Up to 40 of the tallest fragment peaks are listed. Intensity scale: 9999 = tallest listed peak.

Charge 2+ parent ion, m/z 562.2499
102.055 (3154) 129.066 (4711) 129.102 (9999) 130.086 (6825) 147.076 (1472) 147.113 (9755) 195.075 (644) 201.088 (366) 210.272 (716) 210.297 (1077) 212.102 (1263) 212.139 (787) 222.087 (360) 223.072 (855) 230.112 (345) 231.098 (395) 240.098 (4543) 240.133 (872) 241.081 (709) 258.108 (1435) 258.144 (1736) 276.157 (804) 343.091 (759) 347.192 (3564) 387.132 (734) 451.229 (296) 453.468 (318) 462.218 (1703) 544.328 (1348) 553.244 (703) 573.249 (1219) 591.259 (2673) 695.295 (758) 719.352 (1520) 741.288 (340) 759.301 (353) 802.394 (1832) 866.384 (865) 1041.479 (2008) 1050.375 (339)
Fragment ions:
  102.055 a1
  129.102 y1-H2O
  130.086 y1-NH3
  147.113 y1
  201.088 internal AE
  230.112 a2
  240.098 b2-H2O
  241.081 b2-NH3
  258.108 b2
  258.144 y2-H2O
  276.157 y2
  347.192 y3
  387.132 b3-H2O
  462.218 y4
  553.244 p-H2O++
  573.249 y5-H2O
  591.259 y5
  719.352 y6
  759.301 b6-H2O
  802.394 y7-CH4SO
  866.384 y7
Best match: EQM[Oxidation]KEDAEK
Probability: 99%
Modified residues: oxidation on M3
Elemental formula: C44H74N12O20S
Theoretical neutral mass: 1122.4863 Da
Precursor mass error: -0.9 ppm
Explained intensity: 74%
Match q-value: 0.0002
Residues the ladder does not order: E1-Q2

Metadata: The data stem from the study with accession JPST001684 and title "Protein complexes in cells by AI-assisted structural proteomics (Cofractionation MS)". Material from Bacillus subtilis subsp. subtilis str. 168 was analysed. Protease for the digest: trypsin. Instrument for these spectra: Q Exactive.